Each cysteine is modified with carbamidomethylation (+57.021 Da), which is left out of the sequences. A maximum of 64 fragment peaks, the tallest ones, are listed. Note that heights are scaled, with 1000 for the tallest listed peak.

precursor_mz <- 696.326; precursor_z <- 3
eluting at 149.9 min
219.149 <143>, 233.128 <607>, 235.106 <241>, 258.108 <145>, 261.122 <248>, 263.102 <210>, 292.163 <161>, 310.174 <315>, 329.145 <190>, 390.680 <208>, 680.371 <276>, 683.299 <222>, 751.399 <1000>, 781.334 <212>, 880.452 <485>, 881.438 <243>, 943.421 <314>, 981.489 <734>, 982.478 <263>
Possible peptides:
#1 YKDFEPYYTEAEQLYK, probability 99%
PTMs: none
Calculated monoisotopic mass: 2085.9571 Da
Explained intensity: 86%
Bonds covered: 9 of 15
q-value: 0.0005
Residues whose order the peaks leave open: Y1-K2, D3-E5, E12-L14, Y15-K16
Fragment ions:
- PY-28 internal, 233.128
- DF-28 internal, 235.106
- EQ internal, 258.108
- PY internal, 261.122
- DF internal, 263.102
- b2, 292.163
- y2, 310.174
- AEQ internal, 329.145
- b6^2+, 390.680
- y5, 680.371
- b5, 683.299
- y6, 751.399
- y7, 880.452
- b7, 943.421
- y8, 981.489

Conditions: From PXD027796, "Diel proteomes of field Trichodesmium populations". Sample details: organism: Trichodesmium; material: colonies of mixed morphology; setting: open ocean surface, subtropical Atlantic; extract: SDS protein extract, tryptic digest. Proteolysis: trypsin. The mass spectrometer was Q Exactive HF.